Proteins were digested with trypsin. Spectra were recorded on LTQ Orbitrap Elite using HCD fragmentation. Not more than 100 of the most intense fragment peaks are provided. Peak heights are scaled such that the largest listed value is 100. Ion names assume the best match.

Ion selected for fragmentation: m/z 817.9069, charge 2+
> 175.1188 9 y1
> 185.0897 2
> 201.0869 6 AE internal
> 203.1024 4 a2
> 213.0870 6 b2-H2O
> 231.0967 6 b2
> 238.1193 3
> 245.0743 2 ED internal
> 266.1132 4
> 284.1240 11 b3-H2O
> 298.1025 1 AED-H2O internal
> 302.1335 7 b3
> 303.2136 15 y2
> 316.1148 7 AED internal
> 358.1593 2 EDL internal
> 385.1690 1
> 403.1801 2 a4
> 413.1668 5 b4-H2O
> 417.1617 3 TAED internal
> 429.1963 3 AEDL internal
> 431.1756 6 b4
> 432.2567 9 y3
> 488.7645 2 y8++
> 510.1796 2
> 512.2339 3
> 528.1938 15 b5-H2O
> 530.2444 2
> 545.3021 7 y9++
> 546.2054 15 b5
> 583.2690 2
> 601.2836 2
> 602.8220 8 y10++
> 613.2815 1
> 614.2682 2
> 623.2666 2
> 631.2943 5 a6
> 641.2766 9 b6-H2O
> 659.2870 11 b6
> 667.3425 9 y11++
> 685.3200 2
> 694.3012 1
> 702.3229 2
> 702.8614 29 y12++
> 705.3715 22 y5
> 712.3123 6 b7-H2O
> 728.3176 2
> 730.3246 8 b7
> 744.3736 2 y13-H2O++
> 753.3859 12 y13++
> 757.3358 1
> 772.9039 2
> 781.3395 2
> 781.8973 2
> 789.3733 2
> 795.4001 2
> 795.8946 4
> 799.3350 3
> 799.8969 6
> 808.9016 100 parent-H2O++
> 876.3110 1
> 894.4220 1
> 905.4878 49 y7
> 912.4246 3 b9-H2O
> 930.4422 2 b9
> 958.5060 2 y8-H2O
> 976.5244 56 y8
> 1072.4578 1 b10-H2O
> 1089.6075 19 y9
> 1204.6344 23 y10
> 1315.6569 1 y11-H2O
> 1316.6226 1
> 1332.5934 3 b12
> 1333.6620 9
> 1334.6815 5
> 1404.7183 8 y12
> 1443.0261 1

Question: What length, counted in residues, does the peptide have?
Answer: 14 residues in total.

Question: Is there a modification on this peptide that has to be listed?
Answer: Yes, list carbamidomethylation on C10.

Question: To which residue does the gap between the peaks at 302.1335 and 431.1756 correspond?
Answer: The step is 129.0421; glutamate (E) has residue mass 129.0426 and matches it.

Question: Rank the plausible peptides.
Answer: ETAEDLASLC[Carbamidomethyl]IEKR [0.99]

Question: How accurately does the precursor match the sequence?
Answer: The mass error is +0.7 ppm, as the calculated m/z is 817.9063.

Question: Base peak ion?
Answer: The peak at m/z 808.9016 is parent-H2O++: the whole peptide after loss of water.

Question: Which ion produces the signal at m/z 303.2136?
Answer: The peak at m/z 303.2136 comes from y2, that is, the last 2 residues (KR), charge 1+.